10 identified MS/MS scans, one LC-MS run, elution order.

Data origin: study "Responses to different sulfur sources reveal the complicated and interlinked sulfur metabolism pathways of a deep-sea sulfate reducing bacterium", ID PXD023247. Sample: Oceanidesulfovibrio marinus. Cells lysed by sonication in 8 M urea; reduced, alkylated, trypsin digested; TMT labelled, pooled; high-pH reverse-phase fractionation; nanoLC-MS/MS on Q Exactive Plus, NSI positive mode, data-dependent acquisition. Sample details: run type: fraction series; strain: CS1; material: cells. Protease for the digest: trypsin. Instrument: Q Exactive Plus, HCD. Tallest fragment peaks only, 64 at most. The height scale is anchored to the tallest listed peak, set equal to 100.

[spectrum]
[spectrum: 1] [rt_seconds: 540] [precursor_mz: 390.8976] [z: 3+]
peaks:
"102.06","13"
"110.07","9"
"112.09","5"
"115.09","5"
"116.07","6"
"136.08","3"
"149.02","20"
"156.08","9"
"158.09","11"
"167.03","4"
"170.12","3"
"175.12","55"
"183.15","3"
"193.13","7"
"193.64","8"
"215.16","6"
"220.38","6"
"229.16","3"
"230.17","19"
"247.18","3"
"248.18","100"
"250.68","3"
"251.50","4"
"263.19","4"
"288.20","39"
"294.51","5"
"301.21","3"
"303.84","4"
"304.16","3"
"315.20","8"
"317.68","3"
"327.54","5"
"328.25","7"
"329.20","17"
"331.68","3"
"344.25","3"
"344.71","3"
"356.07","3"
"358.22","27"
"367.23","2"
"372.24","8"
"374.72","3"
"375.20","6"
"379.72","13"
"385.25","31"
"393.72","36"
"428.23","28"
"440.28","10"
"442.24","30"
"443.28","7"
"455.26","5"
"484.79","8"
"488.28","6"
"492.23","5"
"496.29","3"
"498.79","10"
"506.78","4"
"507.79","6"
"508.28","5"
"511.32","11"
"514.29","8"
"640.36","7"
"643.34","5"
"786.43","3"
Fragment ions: [(175.12, "y1"), (288.20, "y2"), (393.72, "b5++"), (385.25, "y3"), (442.24, "b6++"), (230.17, "intact tag"), (329.20, "b4++"), (102.06, "E immonium"), (511.32, "b3-NH3"), (158.09, "y1-NH3"), (440.28, "b2-NH3"), (498.79, "b7++"), (514.29, "y4"), (193.64, "b1++"), (640.36, "b4-NH3"), (193.13, "y3++"), (112.09, "R-NH3 immonium"), (643.34, "y5"), (496.29, "y4-H2O"), (229.16, "b2++"), (786.43, "b5")]
Top hit: [TMT6plex]-RAAEEPLR
Assignment confidence: very high
Modifications: a TMT 6/10/11-plex tag on the N-terminus
Molecular formula: C47[13C]4H88N15[15N]O15
Theoretical neutral mass: 1169.6720 Da
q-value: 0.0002
Species: Oceanidesulfovibrio marinus
Residues whose order the peaks leave open: none

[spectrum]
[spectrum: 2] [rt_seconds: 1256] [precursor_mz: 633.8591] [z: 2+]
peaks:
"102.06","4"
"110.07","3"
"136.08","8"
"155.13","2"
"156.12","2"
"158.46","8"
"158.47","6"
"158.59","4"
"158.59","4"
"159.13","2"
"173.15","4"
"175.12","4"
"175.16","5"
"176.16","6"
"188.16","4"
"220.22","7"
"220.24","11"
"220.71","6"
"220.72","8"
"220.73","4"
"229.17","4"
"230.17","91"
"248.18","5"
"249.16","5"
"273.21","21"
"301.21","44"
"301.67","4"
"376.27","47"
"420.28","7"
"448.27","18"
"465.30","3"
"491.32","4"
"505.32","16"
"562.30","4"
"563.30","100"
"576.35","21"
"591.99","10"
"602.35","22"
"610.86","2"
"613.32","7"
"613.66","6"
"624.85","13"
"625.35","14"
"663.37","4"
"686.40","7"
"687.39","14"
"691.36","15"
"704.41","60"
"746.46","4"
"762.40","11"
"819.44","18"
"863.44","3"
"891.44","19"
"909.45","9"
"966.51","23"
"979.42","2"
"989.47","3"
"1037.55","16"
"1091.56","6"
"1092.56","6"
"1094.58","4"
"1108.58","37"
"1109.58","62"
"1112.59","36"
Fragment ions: [(563.30, "b3"), (230.17, "intact tag"), (704.41, "y4"), (376.27, "y1"), (301.21, "b1"), (966.51, "y6"), (273.21, "a1"), (576.35, "y3"), (891.44, "b6"), (448.27, "b2"), (819.44, "y5"), (505.32, "y2"), (691.36, "b4"), (625.35, "precursor-NH3++"), (687.39, "y4-NH3"), (624.85, "precursor-H2O++"), (762.40, "b5"), (420.28, "a2"), (686.40, "y4-H2O"), (102.06, "E immonium"), (663.37, "a4"), (863.44, "a6")]
Top hit: [TMT6plex]-AFDQAEK[TMT6plex]
Assignment confidence: very high
Modifications: a TMT 6/10/11-plex tag on the N-terminus and a TMT 6/10/11-plex tag on K7
Molecular formula: C51[13C]8H93N11[15N]2O17
Theoretical neutral mass: 1265.7021 Da
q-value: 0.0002
Residues whose order the peaks leave open: none

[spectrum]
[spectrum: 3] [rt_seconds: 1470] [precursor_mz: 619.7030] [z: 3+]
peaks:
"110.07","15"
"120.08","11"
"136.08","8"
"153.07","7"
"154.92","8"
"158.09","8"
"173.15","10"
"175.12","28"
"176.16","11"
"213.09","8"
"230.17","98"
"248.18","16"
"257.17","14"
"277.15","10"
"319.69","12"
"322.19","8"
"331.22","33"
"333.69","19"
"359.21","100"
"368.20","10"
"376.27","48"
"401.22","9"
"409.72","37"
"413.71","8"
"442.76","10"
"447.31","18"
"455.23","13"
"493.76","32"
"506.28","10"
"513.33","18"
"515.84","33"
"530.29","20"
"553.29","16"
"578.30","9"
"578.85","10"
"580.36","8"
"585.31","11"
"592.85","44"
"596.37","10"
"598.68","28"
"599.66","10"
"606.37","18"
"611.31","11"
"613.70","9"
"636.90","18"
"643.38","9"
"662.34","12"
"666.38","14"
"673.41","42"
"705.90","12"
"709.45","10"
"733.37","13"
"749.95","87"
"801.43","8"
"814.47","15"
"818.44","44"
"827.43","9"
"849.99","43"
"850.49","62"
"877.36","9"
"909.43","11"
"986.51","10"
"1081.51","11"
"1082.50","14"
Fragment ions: [(359.21, "b1"), (230.17, "intact tag"), (749.95, "y9++"), (376.27, "y1"), (592.85, "b6++"), (673.41, "y4"), (331.22, "a1"), (515.84, "y5++"), (636.90, "y7++"), (447.31, "y2"), (705.90, "b8++"), (585.31, "b3"), (827.43, "b5"), (613.70, "precursor-H2O+++"), (580.36, "y6++")]
Top hit: [TMT6plex]-EPEIEK[TMT6plex]PEAK[TMT6plex]
Assignment confidence: very high
Modifications: a TMT 6/10/11-plex tag on the N-terminus, a TMT 6/10/11-plex tag on K6 and a TMT 6/10/11-plex tag on K10
Molecular formula: C75[13C]12H144N15[15N]3O25
Theoretical neutral mass: 1856.0864 Da
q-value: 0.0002
Species: Oceanidesulfovibrio marinus
Residues whose order the peaks leave open: P2-E3, P7-E8

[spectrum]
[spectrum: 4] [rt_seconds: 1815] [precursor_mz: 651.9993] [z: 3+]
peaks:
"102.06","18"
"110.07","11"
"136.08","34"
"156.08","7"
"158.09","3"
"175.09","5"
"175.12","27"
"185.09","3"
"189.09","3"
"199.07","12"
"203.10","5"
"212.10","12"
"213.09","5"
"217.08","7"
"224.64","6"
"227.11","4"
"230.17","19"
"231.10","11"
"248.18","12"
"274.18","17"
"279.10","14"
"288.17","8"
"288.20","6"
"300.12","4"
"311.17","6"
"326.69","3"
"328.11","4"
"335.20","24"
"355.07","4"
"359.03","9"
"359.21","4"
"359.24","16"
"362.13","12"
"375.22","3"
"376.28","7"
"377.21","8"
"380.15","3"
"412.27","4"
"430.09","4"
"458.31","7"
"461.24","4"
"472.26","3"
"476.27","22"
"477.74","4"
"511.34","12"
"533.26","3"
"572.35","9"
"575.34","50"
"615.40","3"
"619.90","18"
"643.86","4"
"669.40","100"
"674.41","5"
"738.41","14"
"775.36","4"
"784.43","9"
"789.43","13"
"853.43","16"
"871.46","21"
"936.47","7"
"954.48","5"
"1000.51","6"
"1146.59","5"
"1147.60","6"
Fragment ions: [(669.40, "y6"), (575.34, "b3"), (136.08, "Y immonium"), (175.12, "y1"), (335.20, "y6++"), (476.27, "b2"), (871.46, "y8"), (230.17, "intact tag"), (102.06, "E immonium"), (359.24, "y3"), (853.43, "b5"), (738.41, "b4"), (279.10, "YD internal"), (789.43, "b5-CH4SO"), (511.34, "b3-CH4SO"), (212.10, "PN internal"), (362.13, "YDT-H2O internal"), (199.07, "DT-H2O internal"), (231.10, "TE internal"), (784.43, "y7"), (572.35, "y5"), (377.21, "b1"), (936.47, "b6-H2O"), (217.08, "DT internal"), (458.31, "y4"), (1000.51, "y9"), (288.20, "y2"), (311.17, "PNV internal"), (213.09, "DP internal"), (203.10, "TE-CO internal"), (954.48, "b6"), (674.41, "b4-CH4SO"), (300.12, "SDP internal"), (412.27, "b2-CH4SO"), (189.09, "DT-CO internal"), (185.09, "DP-CO internal"), (380.15, "YDT internal"), (158.09, "y1-NH3"), (326.69, "y6-NH3++")]
Top hit: [TMT6plex]-M[Oxidation]VVYDTESDPNVALR
Assignment confidence: very high
Modifications: a TMT 6/10/11-plex tag on the N-terminus and oxidation on M1
Molecular formula: C81[13C]4H137N20[15N]O29S
Theoretical neutral mass: 1952.9716 Da
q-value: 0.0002
Residues whose order the peaks leave open: none

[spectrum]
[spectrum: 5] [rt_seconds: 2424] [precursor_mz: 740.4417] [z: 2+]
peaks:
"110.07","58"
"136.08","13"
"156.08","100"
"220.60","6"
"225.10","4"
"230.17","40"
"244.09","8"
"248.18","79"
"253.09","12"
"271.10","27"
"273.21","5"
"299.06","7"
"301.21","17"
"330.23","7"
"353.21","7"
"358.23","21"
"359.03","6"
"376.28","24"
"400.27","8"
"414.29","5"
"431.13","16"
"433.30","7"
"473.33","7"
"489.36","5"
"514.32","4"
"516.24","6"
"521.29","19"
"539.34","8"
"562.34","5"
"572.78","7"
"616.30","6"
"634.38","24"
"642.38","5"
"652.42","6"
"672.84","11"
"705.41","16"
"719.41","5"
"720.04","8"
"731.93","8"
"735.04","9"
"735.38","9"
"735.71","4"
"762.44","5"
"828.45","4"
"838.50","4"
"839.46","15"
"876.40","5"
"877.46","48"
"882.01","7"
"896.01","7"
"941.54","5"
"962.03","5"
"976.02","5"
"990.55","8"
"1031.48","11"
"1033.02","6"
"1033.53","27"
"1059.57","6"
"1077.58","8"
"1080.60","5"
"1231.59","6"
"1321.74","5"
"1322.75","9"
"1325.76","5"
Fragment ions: [(230.17, "intact tag"), (376.28, "y1"), (301.21, "b1"), (136.08, "Y immonium"), (539.34, "y2"), (400.27, "b2"), (731.93, "precursor-NH3++"), (652.42, "y3"), (642.38, "b4"), (941.54, "b6"), (273.21, "a1"), (1080.60, "y6"), (828.45, "b5"), (514.32, "b3"), (838.50, "y4")]
Top hit: [TMT6plex]-AVNQWLYK[TMT6plex]
Assignment confidence: high
Modifications: a TMT 6/10/11-plex tag on the N-terminus and a TMT 6/10/11-plex tag on K8
Molecular formula: C65[13C]8H112N14[15N]2O16
Theoretical neutral mass: 1478.8651 Da
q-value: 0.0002
Species: Oceanidesulfovibrio marinus
Residues whose order the peaks leave open: none

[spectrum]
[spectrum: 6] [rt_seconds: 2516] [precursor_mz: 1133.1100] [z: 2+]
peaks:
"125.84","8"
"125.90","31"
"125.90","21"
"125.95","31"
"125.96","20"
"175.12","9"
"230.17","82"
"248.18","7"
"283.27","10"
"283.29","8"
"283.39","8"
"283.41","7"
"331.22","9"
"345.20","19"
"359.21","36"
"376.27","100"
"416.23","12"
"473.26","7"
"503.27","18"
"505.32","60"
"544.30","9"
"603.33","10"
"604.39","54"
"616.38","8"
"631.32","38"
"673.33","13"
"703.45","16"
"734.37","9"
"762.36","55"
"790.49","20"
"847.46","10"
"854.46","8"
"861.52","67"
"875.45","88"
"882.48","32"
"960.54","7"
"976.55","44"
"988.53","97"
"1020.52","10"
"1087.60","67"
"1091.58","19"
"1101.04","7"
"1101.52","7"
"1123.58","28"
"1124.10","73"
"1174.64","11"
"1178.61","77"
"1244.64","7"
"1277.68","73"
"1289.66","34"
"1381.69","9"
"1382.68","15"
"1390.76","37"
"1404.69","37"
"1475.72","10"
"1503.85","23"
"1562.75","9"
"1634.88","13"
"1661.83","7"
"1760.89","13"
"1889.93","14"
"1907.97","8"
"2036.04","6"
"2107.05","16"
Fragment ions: [(376.27, "y1"), (988.53, "b7"), (875.45, "b6"), (230.17, "intact tag"), (1178.61, "y9"), (1124.10, "precursor-H2O++"), (1277.68, "y10"), (1087.60, "b8"), (861.52, "y6"), (505.32, "y2"), (762.36, "b5"), (604.39, "y3"), (976.55, "y7"), (631.32, "b4"), (1390.76, "y11"), (1404.69, "b11"), (359.21, "b1"), (1289.66, "b10"), (1503.85, "y12"), (790.49, "y5"), (1091.58, "y8"), (503.27, "b3"), (703.45, "y4"), (1889.93, "b16"), (1634.88, "y13"), (1760.89, "b15"), (416.23, "b2"), (1174.64, "b9"), (847.46, "a6"), (603.33, "a4"), (1475.72, "b12"), (331.22, "a1"), (734.37, "a5"), (1562.75, "b13"), (1661.83, "b14")]
Top hit: [TMT6plex]-EGSQMLIVSDDASVVEK[TMT6plex]
Assignment confidence: very high
Modifications: a TMT 6/10/11-plex tag on the N-terminus and a TMT 6/10/11-plex tag on K17
Molecular formula: C91[13C]8H167N21[15N]2O34S
Theoretical neutral mass: 2264.1976 Da
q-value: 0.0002
Species: Oceanidesulfovibrio marinus
Residues whose order the peaks leave open: none

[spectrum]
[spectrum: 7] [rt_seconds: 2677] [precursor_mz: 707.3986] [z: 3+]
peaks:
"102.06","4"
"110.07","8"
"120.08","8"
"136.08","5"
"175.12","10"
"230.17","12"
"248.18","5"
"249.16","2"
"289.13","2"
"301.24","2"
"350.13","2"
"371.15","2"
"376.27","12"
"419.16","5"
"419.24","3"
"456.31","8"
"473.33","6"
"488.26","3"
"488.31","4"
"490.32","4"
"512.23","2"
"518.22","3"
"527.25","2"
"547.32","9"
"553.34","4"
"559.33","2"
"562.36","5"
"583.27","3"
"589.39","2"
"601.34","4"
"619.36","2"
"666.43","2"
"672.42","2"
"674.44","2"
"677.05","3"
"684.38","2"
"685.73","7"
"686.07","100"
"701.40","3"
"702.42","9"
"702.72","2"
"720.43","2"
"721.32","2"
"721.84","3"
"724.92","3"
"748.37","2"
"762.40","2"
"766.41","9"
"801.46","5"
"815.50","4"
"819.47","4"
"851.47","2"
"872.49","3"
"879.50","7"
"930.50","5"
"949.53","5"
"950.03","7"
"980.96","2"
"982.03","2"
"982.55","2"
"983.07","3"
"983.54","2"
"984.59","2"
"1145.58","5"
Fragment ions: [(686.07, "precursor-CH4SO+++"), (230.17, "intact tag"), (175.12, "y1"), (1145.58, "y10"), (488.31, "b5++"), (102.06, "E immonium"), (872.49, "y14++"), (419.24, "y3"), (851.47, "b12++"), (289.13, "y2-NH3")]
Top hit: [TMT6plex]-M[Oxidation]AGLK[TMT6plex]PAGVIC[Carbamidomethyl]EIMR
Assignment confidence: high
Modifications: a TMT 6/10/11-plex tag on the N-terminus, oxidation on M1, a TMT 6/10/11-plex tag on K5 and carbamidomethylation on C11
Molecular formula: C86[13C]8H164N22[15N]2O24S3
Theoretical neutral mass: 2119.1722 Da
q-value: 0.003
Species: Oceanidesulfovibrio marinus
Residues whose order the peaks leave open: A2-K5, P6-E12, I13-M14

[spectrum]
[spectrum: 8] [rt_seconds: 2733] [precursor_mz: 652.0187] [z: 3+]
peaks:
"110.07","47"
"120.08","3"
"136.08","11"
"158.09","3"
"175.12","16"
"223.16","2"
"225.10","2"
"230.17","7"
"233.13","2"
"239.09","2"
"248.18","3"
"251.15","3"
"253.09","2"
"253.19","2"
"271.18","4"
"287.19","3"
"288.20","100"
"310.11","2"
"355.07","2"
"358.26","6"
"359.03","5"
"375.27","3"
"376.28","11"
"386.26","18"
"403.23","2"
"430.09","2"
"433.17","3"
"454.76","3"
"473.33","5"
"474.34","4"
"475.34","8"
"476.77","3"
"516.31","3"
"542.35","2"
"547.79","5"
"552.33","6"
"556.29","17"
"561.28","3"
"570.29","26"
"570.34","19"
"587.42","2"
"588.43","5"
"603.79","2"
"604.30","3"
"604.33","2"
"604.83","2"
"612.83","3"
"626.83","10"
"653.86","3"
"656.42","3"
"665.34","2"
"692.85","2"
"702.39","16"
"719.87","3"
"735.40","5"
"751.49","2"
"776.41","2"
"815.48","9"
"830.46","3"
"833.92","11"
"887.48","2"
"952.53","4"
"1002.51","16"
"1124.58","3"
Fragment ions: [(288.20, "y2"), (110.07, "H immonium"), (570.29, "b9++"), (570.34, "b4"), (386.26, "b2"), (175.12, "y1"), (702.39, "y5"), (1002.51, "b8"), (136.08, "Y immonium"), (833.92, "b13++"), (626.83, "b10++"), (815.48, "y6"), (230.17, "intact tag"), (552.33, "b4-H2O"), (358.26, "a2"), (271.18, "y2-NH3"), (952.53, "y7"), (516.31, "y4"), (830.46, "b6"), (433.17, "PYGD internal"), (719.87, "b11++"), (251.15, "HL internal"), (1124.58, "y9"), (158.09, "y1-NH3"), (287.19, "b1"), (476.77, "y7++"), (561.28, "b9-H2O++"), (225.10, "DH-CO internal"), (887.48, "b7"), (223.16, "HL-CO internal"), (776.41, "b12++"), (310.11, "GDH internal"), (253.09, "DH internal"), (542.35, "a4"), (403.23, "y3"), (692.85, "y11++")]
Top hit: [TMT6plex]-GVPSPYGDHLWLDIR
Assignment confidence: very high
Modifications: a TMT 6/10/11-plex tag on the N-terminus
Molecular formula: C88[13C]4H137N22[15N]O24
Theoretical neutral mass: 1953.0311 Da
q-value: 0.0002
Species: Oceanidesulfovibrio marinus
Residues whose order the peaks leave open: P3-S4, P5-Y6

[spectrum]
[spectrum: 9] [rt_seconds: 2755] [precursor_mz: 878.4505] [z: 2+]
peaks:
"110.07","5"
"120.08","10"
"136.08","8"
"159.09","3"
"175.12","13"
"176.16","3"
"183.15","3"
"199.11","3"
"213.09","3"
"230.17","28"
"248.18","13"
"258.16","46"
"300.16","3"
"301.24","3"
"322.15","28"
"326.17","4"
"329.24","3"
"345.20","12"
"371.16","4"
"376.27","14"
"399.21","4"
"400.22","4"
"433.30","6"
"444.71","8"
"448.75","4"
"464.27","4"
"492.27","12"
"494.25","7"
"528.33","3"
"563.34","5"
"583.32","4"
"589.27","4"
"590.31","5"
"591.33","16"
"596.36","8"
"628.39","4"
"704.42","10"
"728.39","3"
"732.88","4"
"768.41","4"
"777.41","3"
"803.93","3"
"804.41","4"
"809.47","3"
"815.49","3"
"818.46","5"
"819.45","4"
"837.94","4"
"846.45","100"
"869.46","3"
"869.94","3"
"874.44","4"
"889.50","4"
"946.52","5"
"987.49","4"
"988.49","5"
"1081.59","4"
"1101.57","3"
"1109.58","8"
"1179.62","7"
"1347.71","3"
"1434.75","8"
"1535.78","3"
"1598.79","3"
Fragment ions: [(846.45, "precursor-CH4SO++"), (258.16, "y2-CH4SO"), (230.17, "intact tag"), (322.15, "y2"), (591.33, "b3"), (175.12, "y1"), (345.20, "b1"), (492.27, "b2"), (704.42, "b4"), (120.08, "F immonium"), (136.08, "Y immonium"), (1109.58, "b8"), (1434.75, "b11"), (946.52, "b7"), (818.46, "b5"), (988.49, "y9-CH4SO"), (563.34, "a3"), (889.50, "b6"), (874.44, "y8-CH4SO"), (326.17, "PLD internal"), (583.32, "y5-CH4SO"), (1081.59, "a8"), (464.27, "a2"), (1101.57, "y10-CH4SO"), (869.94, "precursor-NH3++"), (1347.71, "y12-CH4SO")]
Top hit: [TMT6plex]-DFVINAGYPLDM[Oxidation]R
Assignment confidence: very high
Modifications: a TMT 6/10/11-plex tag on the N-terminus and oxidation on M12
Molecular formula: C76[13C]4H123N18[15N]O23S
Theoretical neutral mass: 1754.8864 Da
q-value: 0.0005
Species: Oceanidesulfovibrio marinus
Residues whose order the peaks leave open: P9-D11
Likely also present: [TMT6plex]-HDFVC[Carbamidomethyl]VIEGGLPTGDGGVYGK[TMT6plex] [z=3] - y1 376.27, y2 433.30, y3 596.36, b4 728.39, y6 809.47, b6 987.49, y10 1179.62

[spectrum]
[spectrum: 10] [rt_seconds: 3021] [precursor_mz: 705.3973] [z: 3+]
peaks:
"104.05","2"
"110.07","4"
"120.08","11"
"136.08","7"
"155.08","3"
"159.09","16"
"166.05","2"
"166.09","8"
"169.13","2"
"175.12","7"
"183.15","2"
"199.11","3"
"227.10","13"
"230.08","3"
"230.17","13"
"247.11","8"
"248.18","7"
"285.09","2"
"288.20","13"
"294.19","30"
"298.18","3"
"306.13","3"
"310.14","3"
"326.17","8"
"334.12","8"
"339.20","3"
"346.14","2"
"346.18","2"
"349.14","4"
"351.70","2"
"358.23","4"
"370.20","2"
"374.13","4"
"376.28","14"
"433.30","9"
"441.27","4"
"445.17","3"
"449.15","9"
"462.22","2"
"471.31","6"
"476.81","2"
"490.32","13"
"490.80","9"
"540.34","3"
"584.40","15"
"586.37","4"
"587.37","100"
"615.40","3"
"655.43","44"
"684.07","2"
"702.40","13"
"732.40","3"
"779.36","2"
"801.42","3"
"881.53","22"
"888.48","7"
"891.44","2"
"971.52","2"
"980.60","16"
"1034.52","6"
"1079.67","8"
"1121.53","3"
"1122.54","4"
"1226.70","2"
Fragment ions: [(587.37, "y4"), (655.43, "b4"), (294.19, "y4++"), (881.53, "b6"), (980.60, "b7"), (159.09, "W immonium"), (584.40, "b3"), (376.28, "y1"), (230.17, "intact tag"), (227.10, "PE internal"), (490.32, "y3"), (702.40, "y5"), (433.30, "y2"), (449.15, "M[Oxidation]WD internal"), (334.12, "M[Oxidation]W internal"), (326.17, "PEV internal"), (247.11, "VM[Oxidation] internal"), (1079.67, "b8"), (888.48, "y6"), (471.31, "b2"), (358.23, "b1"), (199.11, "PE-CO internal"), (155.08, "PG internal"), (306.13, "M[Oxidation]W-CO internal"), (1226.70, "b9"), (346.18, "VVM[Oxidation] internal"), (104.05, "M immonium"), (351.70, "y5++"), (971.52, "y7-CH4SO")]
Top hit: [TMT6plex]-QLLAPEVVM[Oxidation]WDPGGK[TMT6plex]
Assignment confidence: very high
Modifications: a TMT 6/10/11-plex tag on the N-terminus, oxidation on M9 and a TMT 6/10/11-plex tag on K15
Molecular formula: C91[13C]8H158N20[15N]2O26S
Theoretical neutral mass: 2113.1647 Da
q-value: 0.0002
Residues whose order the peaks leave open: P5-E6